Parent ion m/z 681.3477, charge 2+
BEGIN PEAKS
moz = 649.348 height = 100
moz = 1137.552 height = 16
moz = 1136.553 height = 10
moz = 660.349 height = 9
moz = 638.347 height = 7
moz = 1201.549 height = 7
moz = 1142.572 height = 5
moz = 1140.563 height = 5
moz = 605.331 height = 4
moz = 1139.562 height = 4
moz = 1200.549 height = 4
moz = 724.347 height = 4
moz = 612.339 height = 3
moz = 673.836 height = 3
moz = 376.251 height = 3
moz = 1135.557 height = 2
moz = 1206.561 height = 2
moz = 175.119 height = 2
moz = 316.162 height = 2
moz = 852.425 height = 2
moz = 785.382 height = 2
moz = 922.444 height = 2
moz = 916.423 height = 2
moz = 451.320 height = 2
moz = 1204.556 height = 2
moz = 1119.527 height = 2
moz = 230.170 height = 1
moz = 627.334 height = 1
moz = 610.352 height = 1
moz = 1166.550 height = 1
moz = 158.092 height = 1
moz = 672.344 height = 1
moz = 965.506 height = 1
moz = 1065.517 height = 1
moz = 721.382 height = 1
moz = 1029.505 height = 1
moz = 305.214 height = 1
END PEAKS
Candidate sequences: {"[TMTpro]-AFDM[Oxidation]MLTGR": "85%"}
Mods: a TMTpro tag on the N-terminus and oxidation on M4
Chemical formula: C52[13C]7H97N13[15N]2O17S2
Error: +0.3 ppm
Intensity explained: 65%
Bonds covered: 6 of 8
Species: Mus musculus
Measured neutral mass: 1360.681 Da
Cleavage: one end was not made by the enzyme
Residues the ladder does not order: F2-D3, T7-G8
Ion assignments: y1+ (175.119), y6+ (724.347), b1+ (376.251), b3+ (638.347), b4+ (785.382), b5+ (916.423), b6+ (1029.505), y1-NH3+ (158.092), y3-NH3+ (316.162), y6-CH4SO+ (660.349), y8-CH4SO+ (922.444), b4-CH4SO+ (721.382), b5-CH4SO+ (852.425), b6-CH4SO+ (965.506), a3+ (610.352), p-CH4SO++ (649.348), p-H2O++ (672.344), intact tag (305.214)

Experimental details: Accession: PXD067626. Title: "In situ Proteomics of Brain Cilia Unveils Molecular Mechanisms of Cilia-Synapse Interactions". The sample was taken from Mus musculus. Experimental condition: extract: streptavidin-enriched biotinylated proteins; fraction: fraction 9. Proteins were digested with trypsin. MS/MS fragmentation: HCD.